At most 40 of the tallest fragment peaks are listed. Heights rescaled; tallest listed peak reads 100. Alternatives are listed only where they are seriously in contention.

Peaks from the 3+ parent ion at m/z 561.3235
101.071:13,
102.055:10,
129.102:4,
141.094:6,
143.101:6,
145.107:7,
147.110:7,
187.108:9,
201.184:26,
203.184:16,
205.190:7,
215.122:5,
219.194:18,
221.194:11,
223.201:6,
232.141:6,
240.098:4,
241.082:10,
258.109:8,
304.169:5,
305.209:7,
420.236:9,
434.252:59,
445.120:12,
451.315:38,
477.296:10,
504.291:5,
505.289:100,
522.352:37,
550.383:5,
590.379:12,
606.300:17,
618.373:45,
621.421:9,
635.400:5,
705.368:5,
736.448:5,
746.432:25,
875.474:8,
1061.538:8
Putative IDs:
1) [+304.2054]-EALQEADVAK[+304.2054]	99%
Modifications: an iTRAQ 8-plex tag on the N-terminus and an iTRAQ 8-plex tag on K10
Elemental formula: C59[13C]14H124N18[15N]2O24
Monoisotopic mass: 1680.9508 Da
Precursor mass error: -1.2 ppm
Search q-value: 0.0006
Protein match: Disks large homolog 5 (Dlg5, A0A8I6GLX4)
Residues the ladder does not order: none
Assigned peaks:
101.071	immonium Q
102.055	immonium E
240.098	internal QE-H2O
258.109	internal QE
305.209	intact tag
434.252	b1
451.315	y1
477.296	a2
505.289	b2
522.352	y2
590.379	a3
618.373	b3
621.421	y3
736.448	y4
746.432	b4
875.474	b5
1061.538	b7

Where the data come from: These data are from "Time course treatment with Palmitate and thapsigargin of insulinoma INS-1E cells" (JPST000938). Source organism: Rattus rattus. Experimental condition: material: INS-1E insulinoma cells; strain: INS-1E. Digestion enzyme: trypsin. Acquisition details: instrument LTQ Orbitrap Velos, fragmentation HCD.